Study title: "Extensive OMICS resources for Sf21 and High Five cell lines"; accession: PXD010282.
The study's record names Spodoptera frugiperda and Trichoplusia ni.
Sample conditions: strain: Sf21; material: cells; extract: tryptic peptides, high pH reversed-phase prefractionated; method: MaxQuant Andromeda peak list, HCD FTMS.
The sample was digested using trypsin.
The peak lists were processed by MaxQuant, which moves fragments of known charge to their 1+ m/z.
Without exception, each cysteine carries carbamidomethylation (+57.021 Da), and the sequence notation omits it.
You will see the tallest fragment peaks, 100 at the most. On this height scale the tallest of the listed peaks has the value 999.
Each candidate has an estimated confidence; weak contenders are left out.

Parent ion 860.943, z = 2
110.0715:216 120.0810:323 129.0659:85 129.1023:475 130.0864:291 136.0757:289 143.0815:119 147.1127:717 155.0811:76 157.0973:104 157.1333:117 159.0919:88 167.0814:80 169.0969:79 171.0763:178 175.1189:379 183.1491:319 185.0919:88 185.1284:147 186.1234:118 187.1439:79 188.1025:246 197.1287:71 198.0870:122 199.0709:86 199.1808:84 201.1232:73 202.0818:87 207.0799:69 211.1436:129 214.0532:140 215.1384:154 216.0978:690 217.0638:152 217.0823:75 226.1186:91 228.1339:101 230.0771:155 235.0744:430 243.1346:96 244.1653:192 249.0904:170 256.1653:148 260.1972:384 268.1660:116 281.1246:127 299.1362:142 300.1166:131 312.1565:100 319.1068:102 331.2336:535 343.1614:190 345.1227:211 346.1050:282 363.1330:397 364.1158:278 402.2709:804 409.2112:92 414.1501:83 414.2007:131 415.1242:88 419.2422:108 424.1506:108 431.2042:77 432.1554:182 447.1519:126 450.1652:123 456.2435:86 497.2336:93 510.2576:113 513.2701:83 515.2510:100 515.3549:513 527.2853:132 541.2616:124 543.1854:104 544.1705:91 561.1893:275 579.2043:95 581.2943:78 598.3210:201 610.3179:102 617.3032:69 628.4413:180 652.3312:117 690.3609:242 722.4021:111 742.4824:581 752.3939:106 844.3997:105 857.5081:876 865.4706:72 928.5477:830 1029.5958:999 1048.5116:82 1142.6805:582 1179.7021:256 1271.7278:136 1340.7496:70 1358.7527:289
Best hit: NTM(ox)SELTAN(deam)NILAALK (confidence 95%)
Explained intensity: 66%
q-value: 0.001
Measured neutral mass: 1719.871 Da
Residues the ladder does not order: N1-T2
Fragment annotation:
mz,ion
147.1127,y1
260.1972,y2
331.2336,y3
402.2709,y4
515.3549,y5
628.4413,y6
742.4824,y7
857.5081,y8
928.5477,y9
1029.5958,y10
1142.6805,y11
1271.7278,y12
1358.7527,y13
216.0978,b2
363.1330,b3
450.1652,b4
579.2043,b5
129.1023,y1-18
130.0864,y1-17
1340.7496,y13-18
198.0870,b2-18
199.0709,b2-17
299.1362,b3-64
345.1227,b3-18
346.1050,b3-17
432.1554,b4-18
188.1025,a2
143.0815,int(AA)
157.1333,int(LA-28)
185.1284,int(LA)
187.1439,int(LT-28)
197.1287,int(LT-18)
202.0818,int(N(deam)N-28)
207.0799,int(M(ox)S-28)
215.1384,int(LT)
217.0638,int(M(ox)S-18)
217.0823,int(SE)
228.1339,int(NI)
230.0771,int(N(deam)N)
235.0744,int(M(ox)S)
243.1346,int(EL)
249.0904,int(TM(ox))
256.1653,int(LAA)
343.1614,int(N(deam)NI)
364.1158,int(M(ox)SE)
414.2007,int(AN(deam)NI)
456.2435,int(N(deam)NIL)